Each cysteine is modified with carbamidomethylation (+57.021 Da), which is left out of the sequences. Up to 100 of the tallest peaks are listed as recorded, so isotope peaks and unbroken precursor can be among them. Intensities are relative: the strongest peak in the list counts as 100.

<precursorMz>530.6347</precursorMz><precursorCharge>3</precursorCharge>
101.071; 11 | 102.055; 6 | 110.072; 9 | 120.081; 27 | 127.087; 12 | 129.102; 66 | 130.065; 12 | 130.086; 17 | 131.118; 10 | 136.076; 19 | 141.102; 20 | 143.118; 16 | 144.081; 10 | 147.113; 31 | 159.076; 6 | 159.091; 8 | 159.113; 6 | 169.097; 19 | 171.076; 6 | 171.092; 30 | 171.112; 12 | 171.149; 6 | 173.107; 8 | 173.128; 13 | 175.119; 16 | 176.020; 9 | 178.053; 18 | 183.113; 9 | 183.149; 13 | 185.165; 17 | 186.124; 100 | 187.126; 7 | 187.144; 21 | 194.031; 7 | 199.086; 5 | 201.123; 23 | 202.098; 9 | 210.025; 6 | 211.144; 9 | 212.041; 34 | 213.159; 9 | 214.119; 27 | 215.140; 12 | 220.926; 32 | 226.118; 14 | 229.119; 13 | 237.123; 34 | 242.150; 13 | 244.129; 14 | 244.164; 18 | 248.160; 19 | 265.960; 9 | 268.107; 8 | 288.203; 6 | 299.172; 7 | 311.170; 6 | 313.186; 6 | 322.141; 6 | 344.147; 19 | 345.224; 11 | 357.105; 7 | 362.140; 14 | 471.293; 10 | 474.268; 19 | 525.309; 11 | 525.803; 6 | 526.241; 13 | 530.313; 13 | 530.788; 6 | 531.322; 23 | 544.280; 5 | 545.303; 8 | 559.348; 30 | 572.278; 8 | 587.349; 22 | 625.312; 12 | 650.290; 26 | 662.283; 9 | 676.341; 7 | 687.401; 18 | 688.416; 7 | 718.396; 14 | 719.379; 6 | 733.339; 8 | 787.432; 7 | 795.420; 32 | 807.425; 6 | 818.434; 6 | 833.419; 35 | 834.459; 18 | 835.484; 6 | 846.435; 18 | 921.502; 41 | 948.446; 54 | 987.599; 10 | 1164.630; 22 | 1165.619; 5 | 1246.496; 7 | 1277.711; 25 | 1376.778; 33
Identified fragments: y1 +K (147.113), y2 +T (248.160), y5 +PTI (559.348), y7 +GA (687.401), y8 +F (834.459), y9 +S (921.502), y10²⁺ +K (525.309), y11 +D (1164.630), y12 +L (1277.711), y13 +V (1376.778), b2 +NV (214.119), b3 +V (313.186), y1-H2O (129.102), y1-NH3 (130.086), a2 (186.124), GAP internal (226.118), immonium F (120.081), a2 13C (187.126)
Potential peptides:
1. NVVLDKSFGAPTITK	near certain, 99%
Chemical formula: C72H120N18O22
Stretches of unproven order: N1-V2, G9-A10, P11-I13

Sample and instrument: Proteolysis: trypsin. These are deconvoluted peaks, so an ion of higher charge, the precursor included, can appear at its 1+ m/z.